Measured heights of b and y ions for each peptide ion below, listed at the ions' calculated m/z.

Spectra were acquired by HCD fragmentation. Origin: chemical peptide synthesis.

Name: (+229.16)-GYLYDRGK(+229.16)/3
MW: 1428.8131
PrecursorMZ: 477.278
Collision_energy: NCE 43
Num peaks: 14
287.1917 39 b1
295.2028 64 y3^2+
352.7163 8 y4^2+
376.2757 30 y1
433.2972 68 y2
450.2550 100 b2
490.7899 7 y6^2+
499.2689 7 b6^2+
563.3391 54 b3
589.3983 1 y3
704.4252 1 y4
726.4024 8 b4
841.4293 15 b5
867.4886 1 y5

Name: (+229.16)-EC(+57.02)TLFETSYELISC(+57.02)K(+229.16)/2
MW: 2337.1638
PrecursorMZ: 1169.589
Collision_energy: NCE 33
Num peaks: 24
359.2128 35 b1
376.2757 33 y1
519.2435 22 b2
536.3064 35 y2
620.2911 37 b3
623.3384 100 y3
733.3752 57 b4
736.4225 31 y4
849.5065 31 y5
880.4436 39 b5
978.5491 19 y6
1009.4862 48 b6
1110.5339 18 b7
1141.6124 18 y7
1197.5659 13 b8
1228.6445 19 y8
1329.6921 18 y9
1360.6293 4 b9
1458.7347 14 y10
1489.6719 16 b10
1602.7559 10 b11
1605.8032 12 y11
1715.8400 6 b12
1718.8872 4 y12

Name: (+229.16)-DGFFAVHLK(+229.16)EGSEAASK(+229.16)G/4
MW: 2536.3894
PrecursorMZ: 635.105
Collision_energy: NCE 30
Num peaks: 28
345.1971 5 b1
433.2972 11 y2
491.9588 29 b9^3+
502.2636 52 b7^2+
520.3292 36 y3
534.9730 23 b10^3+
549.2870 16 b3
553.9802 15 b11^3+
557.9858 47 y12^3+
558.8056 18 b8^2+
582.9908 17 b12^3+
591.0087 12 y13^3+
591.3663 41 y4
626.0050 49 b13^3+
649.6841 57 b14^3+
662.4034 25 y5
673.3631 27 b15^3+
696.3555 29 b4
702.3738 9 b16^3+
711.4036 79 y10^2+
767.3926 61 b5
767.9457 100 y11^2+
791.4460 11 y6
836.4752 67 y12^2+
866.4610 61 b6
878.4781 8 y7
935.4995 12 y8
1064.5421 8 y9

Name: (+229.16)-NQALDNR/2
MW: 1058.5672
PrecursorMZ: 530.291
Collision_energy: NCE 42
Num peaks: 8
175.1190 44 y1
289.1619 100 y2
344.2131 13 b1
472.2717 29 b2
543.3088 31 b3
656.3929 9 b4
716.3686 5 y6
771.4199 33 b5

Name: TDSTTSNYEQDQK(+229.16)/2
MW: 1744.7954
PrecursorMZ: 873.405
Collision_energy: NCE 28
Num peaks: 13
217.0819 26 b2
304.1139 12 b3
376.2757 92 y1
405.1616 10 b4
504.3343 67 y2
506.2093 11 b5
619.3613 73 y3
747.4199 90 y4
870.3476 16 b8
876.4624 100 y5
1039.5258 43 y6
1153.5687 30 y7
1240.6007 26 y8

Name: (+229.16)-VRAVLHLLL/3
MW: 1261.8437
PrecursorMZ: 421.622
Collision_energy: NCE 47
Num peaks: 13
132.1019 15 y1
243.1735 70 b2^2+
245.1860 12 y2
278.6920 71 b3^2+
328.2263 100 b4^2+
329.2386 27 b1
384.7683 55 b5^2+
453.2978 22 b6^2+
485.3397 25 b2
556.3768 32 b3
655.4453 84 b4
768.5293 72 b5
905.5883 3 b6

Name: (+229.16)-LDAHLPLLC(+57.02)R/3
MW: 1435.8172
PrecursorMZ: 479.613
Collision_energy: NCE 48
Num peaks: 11
175.1190 11 y1
333.6923 1 b4^2+
335.1496 4 y2
343.2543 7 b1
448.2337 7 y3
458.2812 100 b2
529.3184 40 b3
561.3177 8 y4
658.3705 16 y5
666.3773 3 b4
771.4545 1 y6

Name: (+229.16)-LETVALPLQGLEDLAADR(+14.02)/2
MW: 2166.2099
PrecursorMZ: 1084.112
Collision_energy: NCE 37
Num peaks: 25
189.1346 76 y1
304.1616 4 y2
343.2543 35 b1
375.1987 4 y3
446.2358 7 y4
472.2969 48 b2
559.3198 58 y5
573.3445 54 b3
672.4130 57 b4
674.3468 7 y6
743.4501 100 b5
803.3893 3 y7
856.5341 54 b6
916.4734 2 y8
953.5869 1 b7
973.4949 8 y9
1066.6710 3 b8
1101.5535 2 y10
1194.7295 2 b9
1214.6376 2 y11
1251.7510 1 b10
1311.6903 30 y12
1424.7744 6 y13
1495.8115 6 y14
1594.8799 2 y15

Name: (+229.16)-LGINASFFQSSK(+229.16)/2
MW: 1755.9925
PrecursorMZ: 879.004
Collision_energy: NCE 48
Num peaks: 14
343.2543 62 b1
376.2757 24 y1
400.2757 100 b2
463.3078 13 y2
513.3598 25 b3
550.3398 15 y3
627.4027 36 b4
678.3984 5 y4
698.4398 13 b5
785.4719 13 b6
825.4668 4 y5
932.5403 3 b7
972.5352 2 y6
1079.6086 1 b8

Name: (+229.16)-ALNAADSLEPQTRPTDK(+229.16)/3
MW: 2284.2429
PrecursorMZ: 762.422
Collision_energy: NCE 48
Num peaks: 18
301.2073 100 b1
345.2052 2 y4^2+
376.2757 58 y1
414.2914 38 b2
491.3027 12 y2
528.3343 60 b3
586.3353 10 y8^2+
592.3503 8 y3
599.3714 37 b4
670.4086 14 b5
689.4031 39 y4
750.9146 3 y11^2+
785.4355 37 b6
872.4675 19 b7
946.5519 2 y6
985.5516 4 b8
1114.5941 4 b9
1171.6632 6 y8